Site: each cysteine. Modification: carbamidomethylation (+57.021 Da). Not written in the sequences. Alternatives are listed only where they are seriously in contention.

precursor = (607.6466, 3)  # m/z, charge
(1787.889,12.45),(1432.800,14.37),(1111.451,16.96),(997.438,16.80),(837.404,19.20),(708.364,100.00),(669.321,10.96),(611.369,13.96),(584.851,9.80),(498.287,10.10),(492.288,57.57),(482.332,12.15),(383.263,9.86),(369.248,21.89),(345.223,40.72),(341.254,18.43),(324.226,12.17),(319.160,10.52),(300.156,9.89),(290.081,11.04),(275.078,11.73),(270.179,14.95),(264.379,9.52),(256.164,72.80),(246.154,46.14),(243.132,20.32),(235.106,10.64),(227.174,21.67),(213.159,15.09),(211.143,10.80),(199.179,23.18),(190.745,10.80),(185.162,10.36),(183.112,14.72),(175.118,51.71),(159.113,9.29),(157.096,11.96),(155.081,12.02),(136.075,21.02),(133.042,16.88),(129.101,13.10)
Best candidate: IGVLVEVNCETDFVAR
Confidence: 0.99
Also possible: n/a
Calculated mass: 1819.9138 Da | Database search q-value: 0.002 | Order not shown by the fragments: I1-V3, V7-N8, T11-D12
Peak identities: internal GV-CO 129.10; imm(C(cam)) 133.04; internal GV 157.10; y1 175.12; internal VL-CO 185.16; internal VL 213.16; y2 246.15; b3 270.18; internal NC 275.08; internal CE 290.08; y3 345.22; internal GVLV 369.25; b4 383.26; b5 482.33; y4 492.29; b6 611.37; y6 708.36; y7 837.40; y8 997.44

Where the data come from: Stable isotope probing with 13C-bicarbonate combined with metaproteomics was used to follow carbon transfer from the cyanobacterium Candidatus Phormidium alkaliphilum to heterotrophic members of an alkaliphilic soda-lake consortium. Cultures from a stirred photobioreactor received 2% 13C bicarbonate under a 16:8 h light:dark cycle. Samples were taken initially and at the end of each day and night over two days. The enzyme used for digestion was trypsin. Fragmentation by HCD; spectra measured on Q Exactive.